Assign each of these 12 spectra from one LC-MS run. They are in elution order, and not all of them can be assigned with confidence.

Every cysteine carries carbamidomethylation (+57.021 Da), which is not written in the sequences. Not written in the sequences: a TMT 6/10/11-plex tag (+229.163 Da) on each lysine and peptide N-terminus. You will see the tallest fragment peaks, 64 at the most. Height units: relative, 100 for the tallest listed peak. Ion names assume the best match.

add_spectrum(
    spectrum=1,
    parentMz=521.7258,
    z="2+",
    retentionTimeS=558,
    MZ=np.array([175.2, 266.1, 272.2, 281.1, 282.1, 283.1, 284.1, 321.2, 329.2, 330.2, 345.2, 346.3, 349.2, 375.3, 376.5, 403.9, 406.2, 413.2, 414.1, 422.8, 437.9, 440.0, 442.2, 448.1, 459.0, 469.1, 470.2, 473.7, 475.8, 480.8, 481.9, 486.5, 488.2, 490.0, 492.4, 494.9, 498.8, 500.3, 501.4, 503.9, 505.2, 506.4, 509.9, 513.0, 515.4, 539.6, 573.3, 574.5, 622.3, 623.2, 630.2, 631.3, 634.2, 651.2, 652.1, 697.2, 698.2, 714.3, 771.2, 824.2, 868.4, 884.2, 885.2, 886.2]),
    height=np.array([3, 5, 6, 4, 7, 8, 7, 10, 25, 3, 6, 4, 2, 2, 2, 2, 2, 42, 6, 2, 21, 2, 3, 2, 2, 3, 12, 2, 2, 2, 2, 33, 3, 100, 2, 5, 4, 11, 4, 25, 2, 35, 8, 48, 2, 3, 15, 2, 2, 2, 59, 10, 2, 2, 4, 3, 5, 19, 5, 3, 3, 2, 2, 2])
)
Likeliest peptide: not identified

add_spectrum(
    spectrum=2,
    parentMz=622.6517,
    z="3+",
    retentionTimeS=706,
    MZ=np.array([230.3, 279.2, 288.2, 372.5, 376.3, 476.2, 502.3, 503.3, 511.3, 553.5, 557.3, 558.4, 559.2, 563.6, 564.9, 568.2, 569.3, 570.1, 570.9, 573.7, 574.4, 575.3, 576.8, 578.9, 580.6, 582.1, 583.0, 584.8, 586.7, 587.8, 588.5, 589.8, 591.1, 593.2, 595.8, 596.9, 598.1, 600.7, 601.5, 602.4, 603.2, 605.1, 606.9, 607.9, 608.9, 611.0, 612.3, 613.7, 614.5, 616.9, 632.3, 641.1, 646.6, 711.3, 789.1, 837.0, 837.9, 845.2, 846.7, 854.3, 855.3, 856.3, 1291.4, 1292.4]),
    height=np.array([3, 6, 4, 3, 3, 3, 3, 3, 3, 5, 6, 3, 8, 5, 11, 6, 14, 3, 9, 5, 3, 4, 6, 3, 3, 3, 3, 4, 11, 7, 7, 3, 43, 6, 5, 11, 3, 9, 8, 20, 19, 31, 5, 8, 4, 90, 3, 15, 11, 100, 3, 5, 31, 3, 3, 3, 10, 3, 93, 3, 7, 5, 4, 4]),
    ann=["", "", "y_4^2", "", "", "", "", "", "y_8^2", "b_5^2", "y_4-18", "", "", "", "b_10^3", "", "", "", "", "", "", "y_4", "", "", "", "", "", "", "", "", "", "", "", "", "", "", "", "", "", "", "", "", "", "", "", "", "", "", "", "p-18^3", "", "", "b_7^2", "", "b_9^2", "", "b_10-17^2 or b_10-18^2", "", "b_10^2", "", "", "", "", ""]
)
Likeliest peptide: EKEMEADERDR
Estimated probability: 0.95
Mods: only the fixed ones; Molecular formula: C70[13C]8H130N20[15N]2O28S; Bonds covered: 5 of 10; Protein match: RNA-binding protein 25 (RBM25, P49756); Protein's organism: Homo sapiens

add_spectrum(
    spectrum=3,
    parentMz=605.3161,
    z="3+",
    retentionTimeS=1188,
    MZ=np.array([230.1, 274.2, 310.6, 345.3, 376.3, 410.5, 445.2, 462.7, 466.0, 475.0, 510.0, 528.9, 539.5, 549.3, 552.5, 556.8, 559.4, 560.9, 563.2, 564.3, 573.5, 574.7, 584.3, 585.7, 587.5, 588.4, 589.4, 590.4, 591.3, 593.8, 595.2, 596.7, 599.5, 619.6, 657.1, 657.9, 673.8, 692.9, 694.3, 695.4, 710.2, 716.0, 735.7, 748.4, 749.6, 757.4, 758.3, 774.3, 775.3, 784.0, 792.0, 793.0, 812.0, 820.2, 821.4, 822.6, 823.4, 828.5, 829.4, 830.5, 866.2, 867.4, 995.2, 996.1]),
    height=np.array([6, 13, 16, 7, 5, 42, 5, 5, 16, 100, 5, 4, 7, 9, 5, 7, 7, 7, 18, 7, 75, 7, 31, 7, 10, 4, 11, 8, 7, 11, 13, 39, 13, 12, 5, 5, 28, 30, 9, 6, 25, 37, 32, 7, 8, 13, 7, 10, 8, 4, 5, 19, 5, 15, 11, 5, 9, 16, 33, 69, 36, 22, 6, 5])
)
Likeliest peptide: no reliable match

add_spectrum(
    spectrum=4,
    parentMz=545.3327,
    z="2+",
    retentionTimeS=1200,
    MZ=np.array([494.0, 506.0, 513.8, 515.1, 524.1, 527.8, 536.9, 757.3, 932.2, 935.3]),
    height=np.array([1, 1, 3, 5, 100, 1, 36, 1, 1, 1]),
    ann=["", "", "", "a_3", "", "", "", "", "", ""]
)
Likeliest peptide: SLIDRTR
Estimated probability: 0.55

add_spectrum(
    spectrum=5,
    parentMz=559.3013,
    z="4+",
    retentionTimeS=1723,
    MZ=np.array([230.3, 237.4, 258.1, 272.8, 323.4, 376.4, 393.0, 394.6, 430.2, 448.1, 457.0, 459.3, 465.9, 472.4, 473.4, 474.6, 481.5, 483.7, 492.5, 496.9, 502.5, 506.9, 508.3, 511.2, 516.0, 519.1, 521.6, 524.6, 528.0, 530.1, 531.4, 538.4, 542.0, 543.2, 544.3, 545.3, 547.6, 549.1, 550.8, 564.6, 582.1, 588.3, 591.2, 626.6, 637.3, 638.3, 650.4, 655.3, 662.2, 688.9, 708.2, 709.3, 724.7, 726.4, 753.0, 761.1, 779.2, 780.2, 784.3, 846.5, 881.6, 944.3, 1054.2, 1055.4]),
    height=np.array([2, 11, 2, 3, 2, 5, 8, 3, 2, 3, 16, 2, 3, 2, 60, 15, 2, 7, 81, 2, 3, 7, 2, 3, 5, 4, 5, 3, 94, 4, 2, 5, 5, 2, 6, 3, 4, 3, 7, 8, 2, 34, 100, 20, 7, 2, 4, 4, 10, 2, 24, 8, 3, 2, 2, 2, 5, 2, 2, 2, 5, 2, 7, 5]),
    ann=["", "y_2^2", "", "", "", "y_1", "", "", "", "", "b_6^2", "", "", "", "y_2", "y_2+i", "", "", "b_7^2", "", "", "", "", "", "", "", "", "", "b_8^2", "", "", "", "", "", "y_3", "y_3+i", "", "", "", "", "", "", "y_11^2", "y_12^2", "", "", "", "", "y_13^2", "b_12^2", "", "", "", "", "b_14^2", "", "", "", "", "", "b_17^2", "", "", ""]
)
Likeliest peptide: APEQEQAAPGPAAGGEAPK
Estimated probability: 0.99
Mods: only the fixed ones; Molecular formula: C91[13C]8H158N24[15N]2O32; Bonds covered: 8 of 18; Protein match: Brain acid soluble protein 1 (BASP1, P80723); Protein's organism: Homo sapiens

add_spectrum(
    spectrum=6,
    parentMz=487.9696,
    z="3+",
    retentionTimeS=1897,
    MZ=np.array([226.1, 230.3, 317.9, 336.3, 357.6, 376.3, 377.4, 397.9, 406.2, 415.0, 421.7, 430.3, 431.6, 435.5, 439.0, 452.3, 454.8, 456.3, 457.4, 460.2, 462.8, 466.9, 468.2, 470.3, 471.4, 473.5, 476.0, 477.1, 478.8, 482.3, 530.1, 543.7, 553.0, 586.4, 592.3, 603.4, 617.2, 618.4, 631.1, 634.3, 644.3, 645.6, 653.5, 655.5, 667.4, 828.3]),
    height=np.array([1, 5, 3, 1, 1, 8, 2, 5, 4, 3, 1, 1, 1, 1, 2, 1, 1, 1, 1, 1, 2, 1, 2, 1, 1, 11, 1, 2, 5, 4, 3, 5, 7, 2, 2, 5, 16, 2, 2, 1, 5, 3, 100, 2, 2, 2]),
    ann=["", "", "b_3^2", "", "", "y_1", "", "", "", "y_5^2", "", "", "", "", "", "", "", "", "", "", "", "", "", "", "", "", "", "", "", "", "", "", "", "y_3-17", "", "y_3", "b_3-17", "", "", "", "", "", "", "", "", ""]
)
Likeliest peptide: FTRPQNLK
Estimated probability: 0.95
Mods: only the fixed ones; Molecular formula: C61[13C]8H114N16[15N]2O16; Bonds covered: 3 of 7; Protein match: Poly(ADP-ribose) glycohydrolase (PARG, Q86W56); Protein's organism: Homo sapiens

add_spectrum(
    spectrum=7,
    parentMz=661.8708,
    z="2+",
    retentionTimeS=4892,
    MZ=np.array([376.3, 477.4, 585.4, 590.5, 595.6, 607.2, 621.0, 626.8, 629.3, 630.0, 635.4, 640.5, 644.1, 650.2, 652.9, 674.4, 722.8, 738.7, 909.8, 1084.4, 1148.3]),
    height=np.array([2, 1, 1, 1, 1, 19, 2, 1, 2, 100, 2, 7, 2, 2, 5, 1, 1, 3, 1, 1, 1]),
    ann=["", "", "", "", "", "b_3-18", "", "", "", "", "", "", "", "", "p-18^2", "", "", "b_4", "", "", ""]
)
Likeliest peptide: TM(ox)FLPLAER
Estimated probability: 0.90
Mods: oxidation on M2; Molecular formula: C57[13C]4H100N13[15N]O16S; Bonds covered: 1 of 8; Protein match: N-alpha-acetyltransferase 25, NatB auxiliary subunit (NAA25, Q14CX7); Protein's organism: Homo sapiens

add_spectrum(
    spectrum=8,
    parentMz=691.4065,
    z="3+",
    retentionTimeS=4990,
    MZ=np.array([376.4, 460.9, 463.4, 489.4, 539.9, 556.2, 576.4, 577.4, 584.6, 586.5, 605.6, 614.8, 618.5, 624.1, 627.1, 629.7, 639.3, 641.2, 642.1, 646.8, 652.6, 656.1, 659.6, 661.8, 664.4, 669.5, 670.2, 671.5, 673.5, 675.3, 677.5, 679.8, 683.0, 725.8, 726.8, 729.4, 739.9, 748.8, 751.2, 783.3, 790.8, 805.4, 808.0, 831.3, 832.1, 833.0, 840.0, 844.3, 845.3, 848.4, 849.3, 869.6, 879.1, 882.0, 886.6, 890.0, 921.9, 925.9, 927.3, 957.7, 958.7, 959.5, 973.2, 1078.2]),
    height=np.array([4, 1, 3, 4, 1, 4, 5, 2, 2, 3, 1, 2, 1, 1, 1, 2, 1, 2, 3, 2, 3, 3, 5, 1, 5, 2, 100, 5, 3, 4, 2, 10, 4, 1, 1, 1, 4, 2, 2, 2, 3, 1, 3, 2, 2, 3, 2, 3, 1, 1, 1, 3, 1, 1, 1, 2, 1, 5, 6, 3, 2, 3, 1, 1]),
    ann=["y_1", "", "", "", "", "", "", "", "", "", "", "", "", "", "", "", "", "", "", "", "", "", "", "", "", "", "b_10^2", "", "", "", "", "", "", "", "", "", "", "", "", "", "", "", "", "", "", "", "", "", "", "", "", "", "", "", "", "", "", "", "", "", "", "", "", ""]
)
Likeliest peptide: ASYAEQLSM(ox)LKK
Estimated probability: 0.90
Mods: oxidation on M9; Molecular formula: C84[13C]12H161N18[15N]3O26S; Bonds covered: 2 of 11; Protein match: Nuclear mitotic apparatus protein 1 (NUMA1, Q14980); Protein's organism: Homo sapiens

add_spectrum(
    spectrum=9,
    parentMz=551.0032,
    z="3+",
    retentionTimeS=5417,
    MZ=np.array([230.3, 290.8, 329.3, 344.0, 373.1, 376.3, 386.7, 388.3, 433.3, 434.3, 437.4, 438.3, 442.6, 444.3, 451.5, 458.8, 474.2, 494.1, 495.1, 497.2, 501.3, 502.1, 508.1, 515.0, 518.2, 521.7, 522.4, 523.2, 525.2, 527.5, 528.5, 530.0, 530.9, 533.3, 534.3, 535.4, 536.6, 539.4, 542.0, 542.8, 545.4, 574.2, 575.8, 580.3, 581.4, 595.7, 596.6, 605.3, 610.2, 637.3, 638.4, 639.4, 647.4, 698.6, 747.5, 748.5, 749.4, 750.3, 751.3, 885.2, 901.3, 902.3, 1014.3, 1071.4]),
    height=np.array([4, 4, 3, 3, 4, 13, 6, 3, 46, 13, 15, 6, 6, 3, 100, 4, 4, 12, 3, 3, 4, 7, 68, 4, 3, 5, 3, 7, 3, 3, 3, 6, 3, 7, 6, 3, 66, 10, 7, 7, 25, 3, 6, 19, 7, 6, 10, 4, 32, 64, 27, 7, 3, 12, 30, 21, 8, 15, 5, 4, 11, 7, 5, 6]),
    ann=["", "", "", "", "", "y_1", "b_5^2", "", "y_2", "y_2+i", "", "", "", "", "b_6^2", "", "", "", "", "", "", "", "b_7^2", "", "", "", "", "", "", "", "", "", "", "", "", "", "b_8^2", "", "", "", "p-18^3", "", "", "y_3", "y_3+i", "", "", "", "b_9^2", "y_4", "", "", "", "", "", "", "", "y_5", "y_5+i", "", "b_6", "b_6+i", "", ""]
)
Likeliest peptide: RVSLSEIGFGK
Estimated probability: 0.98
Mods: only the fixed ones; Molecular formula: C69[13C]8H129N17[15N]2O20; Bonds covered: 6 of 10; Protein match: Cyclin-dependent kinase 16 (CDK16, Q00536); Protein's organism: Homo sapiens

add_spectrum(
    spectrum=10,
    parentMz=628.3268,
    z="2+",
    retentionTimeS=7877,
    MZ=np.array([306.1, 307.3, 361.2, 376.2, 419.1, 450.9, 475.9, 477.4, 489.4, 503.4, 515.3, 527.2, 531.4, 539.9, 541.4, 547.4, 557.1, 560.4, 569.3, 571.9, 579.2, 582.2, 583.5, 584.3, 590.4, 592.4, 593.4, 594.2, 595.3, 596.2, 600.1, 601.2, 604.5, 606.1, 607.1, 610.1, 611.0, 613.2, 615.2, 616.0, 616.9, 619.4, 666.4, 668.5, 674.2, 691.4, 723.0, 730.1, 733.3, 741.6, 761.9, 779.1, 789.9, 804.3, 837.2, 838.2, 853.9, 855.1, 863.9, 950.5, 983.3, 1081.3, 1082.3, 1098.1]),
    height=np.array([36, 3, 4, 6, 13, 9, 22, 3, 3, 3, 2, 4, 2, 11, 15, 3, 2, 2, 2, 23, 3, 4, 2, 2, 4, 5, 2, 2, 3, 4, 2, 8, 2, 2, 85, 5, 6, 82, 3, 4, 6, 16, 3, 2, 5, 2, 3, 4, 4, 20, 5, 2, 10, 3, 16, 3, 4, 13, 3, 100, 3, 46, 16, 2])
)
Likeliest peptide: unidentified

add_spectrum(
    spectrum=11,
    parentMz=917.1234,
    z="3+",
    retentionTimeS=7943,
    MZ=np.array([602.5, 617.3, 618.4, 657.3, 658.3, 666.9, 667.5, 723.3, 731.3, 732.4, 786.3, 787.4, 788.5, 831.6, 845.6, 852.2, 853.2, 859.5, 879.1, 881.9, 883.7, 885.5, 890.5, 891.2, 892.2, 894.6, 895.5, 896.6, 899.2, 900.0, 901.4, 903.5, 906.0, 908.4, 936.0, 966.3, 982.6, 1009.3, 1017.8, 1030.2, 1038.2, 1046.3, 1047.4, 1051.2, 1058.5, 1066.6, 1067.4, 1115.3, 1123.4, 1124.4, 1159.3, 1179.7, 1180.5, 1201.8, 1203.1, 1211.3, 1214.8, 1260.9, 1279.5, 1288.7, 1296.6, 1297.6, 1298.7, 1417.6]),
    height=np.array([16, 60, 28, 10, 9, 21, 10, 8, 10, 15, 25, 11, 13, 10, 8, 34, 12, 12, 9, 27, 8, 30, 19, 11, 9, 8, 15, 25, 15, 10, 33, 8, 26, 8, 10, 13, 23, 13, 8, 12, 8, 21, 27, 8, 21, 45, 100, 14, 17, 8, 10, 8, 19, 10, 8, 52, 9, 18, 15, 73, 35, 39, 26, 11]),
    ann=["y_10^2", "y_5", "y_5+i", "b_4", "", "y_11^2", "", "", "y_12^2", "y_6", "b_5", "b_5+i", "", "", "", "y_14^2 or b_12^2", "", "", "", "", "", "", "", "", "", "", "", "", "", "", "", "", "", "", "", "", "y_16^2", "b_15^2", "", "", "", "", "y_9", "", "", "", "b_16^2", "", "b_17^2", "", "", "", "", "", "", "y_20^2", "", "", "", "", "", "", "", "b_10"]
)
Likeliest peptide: VSQLEMELEEERNNSDLLSER
Estimated probability: 0.99
Mods: only the fixed ones; Molecular formula: C110[13C]4H190N31[15N]O44S; Bonds covered: 10 of 20; Protein match: Cingulin-like protein 1 (CGNL1, Q0VF96); Protein's organism: Homo sapiens

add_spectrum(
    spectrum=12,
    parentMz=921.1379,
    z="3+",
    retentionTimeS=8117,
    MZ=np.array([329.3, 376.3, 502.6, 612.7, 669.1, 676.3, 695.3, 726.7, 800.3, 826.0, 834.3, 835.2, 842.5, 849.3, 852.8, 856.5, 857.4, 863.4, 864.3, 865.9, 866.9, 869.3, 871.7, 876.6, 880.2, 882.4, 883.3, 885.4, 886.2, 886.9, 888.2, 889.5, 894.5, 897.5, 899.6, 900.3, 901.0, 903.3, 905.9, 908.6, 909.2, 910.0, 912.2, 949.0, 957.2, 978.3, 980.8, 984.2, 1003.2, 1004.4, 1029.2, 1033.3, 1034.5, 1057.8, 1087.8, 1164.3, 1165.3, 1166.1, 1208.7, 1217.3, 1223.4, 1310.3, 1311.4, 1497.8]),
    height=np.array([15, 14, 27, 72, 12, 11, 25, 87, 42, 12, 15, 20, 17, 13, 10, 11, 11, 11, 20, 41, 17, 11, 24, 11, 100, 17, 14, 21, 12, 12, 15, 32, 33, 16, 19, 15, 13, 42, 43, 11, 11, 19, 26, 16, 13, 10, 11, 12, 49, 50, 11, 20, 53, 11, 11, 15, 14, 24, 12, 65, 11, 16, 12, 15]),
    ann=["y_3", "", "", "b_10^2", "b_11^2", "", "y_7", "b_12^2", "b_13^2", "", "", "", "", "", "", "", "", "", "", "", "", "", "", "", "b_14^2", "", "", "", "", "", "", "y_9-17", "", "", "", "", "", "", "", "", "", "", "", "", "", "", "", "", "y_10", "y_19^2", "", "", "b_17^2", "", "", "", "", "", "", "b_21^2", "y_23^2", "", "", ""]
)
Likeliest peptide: SRPALSPLGDIDFCPPNPGPDGPR
Estimated probability: 0.90
Mods: only the fixed ones; Molecular formula: C118[13C]4H190N33[15N]O37S; Bonds covered: 9 of 23; Protein match: Proline-rich protein 12 (PRR12, Q9ULL5); Protein's organism: Homo sapiens

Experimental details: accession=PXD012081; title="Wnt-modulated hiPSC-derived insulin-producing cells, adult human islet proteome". Taxonomy: Homo sapiens. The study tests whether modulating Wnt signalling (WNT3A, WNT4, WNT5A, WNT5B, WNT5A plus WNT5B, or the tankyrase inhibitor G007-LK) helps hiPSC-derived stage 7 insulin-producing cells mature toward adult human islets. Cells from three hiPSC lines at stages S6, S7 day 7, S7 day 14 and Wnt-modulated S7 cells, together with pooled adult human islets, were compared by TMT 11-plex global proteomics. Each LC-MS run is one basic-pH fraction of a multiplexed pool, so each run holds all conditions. Cells and islets lysed, FASP digestion, TMT 11-plex labelling, offline basic pH reversed-phase fractionation into 12 fractions; nanoLC (Accucore C18, 2.5 h gradient) on Orbitrap Fusion with multi-notch SPS-MS3 quantification. Protease for the digest: trypsin. Fragmentation was carried out by CID, with Orbitrap Fusion as the instrument. Low-resolution MS/MS; allow 0.5 m/z on fragment masses.